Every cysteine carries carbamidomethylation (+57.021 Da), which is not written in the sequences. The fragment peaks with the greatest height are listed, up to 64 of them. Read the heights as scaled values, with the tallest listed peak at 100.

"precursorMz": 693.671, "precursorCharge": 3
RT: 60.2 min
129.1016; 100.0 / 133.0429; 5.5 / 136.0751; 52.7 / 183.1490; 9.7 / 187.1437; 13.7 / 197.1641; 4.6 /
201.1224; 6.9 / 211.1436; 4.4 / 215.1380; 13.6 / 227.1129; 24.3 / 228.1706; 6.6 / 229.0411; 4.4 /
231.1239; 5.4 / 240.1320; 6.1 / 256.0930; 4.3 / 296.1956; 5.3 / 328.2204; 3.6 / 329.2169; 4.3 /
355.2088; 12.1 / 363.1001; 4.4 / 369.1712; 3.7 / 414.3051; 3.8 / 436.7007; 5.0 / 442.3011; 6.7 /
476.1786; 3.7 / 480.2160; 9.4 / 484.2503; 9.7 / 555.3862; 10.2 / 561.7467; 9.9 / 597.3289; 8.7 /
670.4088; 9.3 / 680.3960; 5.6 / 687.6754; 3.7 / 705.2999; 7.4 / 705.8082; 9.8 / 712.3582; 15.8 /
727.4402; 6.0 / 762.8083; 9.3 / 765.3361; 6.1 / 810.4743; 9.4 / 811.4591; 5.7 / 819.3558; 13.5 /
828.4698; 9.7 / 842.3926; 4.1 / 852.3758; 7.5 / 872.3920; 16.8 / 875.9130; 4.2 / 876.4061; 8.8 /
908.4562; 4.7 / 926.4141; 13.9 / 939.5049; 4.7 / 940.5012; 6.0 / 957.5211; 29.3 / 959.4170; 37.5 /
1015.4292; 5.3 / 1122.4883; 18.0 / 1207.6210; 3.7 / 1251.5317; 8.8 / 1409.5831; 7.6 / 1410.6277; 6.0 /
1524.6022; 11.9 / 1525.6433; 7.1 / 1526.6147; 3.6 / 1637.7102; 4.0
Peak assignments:
mz,ion
133.0429,immonium C(cam)
136.0751,immonium Y
187.1437,internal TL-CO
201.1224,internal VT
211.1436,b2-NH3+
215.1380,internal TL
227.1129,y2+
228.1706,b2+
328.2204,internal TLL
329.2169,b3+
355.2088,y3+
414.3051,a4+
436.7007,y7++
442.3011,b4+
476.1786,internal SCDL
480.2160,y8++
484.2503,y4+
555.3862,b5+
561.7467,y9++
597.3289,y5+
670.4088,b6+
687.6754,precursor-H2O+++
705.2999,y12++
705.8082,y12++ iso1
712.3582,y6+
727.4402,b7+
762.8083,y13++
810.4743,b8-H2O+
811.4591,b8-NH3+
819.3558,y14++
828.4698,b8+
872.3920,y7+
875.9130,y15++
926.4141,y16++
939.5049,b9-H2O+
940.5012,b9-NH3+
957.5211,b9+
959.4170,y8+
1122.4883,y9+
1207.6210,b11+
1251.5317,y10+
1409.5831,y12+
1524.6022,y13+
1637.7102,y14+
Peptide: KVTLLDGTEYSCDLEKHA
Confidence: near certain, 99%
Next best: n/a
Modified residues: only the fixed ones; Elemental formula: C89H143N23O32S; Explained intensity: 70%; Bond coverage: 15 of 17; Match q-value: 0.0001; Taxon: Homo sapiens; Residues whose order the peaks leave open: K1-V2, H17-A18

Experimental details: The sample originates from Homo sapiens. Sample conditions: material: frontal cortex; clinical group: Alzheimer's disease. The proteins underwent Lys-N digestion. Fragment spectra were generated by HCD and measured on Orbitrap Eclipse.